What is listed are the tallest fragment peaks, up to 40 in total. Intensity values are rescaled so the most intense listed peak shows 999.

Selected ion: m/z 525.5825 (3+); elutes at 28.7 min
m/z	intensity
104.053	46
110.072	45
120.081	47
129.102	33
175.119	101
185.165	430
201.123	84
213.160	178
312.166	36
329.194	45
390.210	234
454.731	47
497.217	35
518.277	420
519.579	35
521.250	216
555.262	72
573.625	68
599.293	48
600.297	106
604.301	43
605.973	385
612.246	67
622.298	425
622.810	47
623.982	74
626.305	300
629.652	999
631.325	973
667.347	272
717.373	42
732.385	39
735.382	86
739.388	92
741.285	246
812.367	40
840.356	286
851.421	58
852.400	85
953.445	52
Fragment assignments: y1 at 175.12, y3 at 390.21, y4 at 521.25, y5 at 622.30, y6 at 735.38, b4 at 497.22, b5 at 612.25, b6 at 741.29, b7 at 840.36, b8 at 953.45, y6-H2O at 717.37, y10-H2O++ at 599.29, a2 at 201.12, a7 at 812.37, precursor-H2O+++ at 519.58, imm(M) at 104.05, imm(H) at 110.07
Best match: DIMHDEVLTMSQR
Estimated confidence: 98%
Competing matches: none in contention
Modified residues: none | Calculated monoisotopic mass: 1573.7229 Da | Bond coverage: 8 of 12 | Species: Akkermansia muciniphila | Observed mass: 1573.726 Da

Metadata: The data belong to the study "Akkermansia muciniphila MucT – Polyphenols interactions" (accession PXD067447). The sample was obtained from Akkermansia muciniphila ATCC BAA-835. The sample: strain: MucT (ATCC BAA-835); material: cells; medium: basal medium; treatment: vehicle control; time: 12 h. Digestion: trypsin. These are HCD spectra acquired on Orbitrap Exploris 480.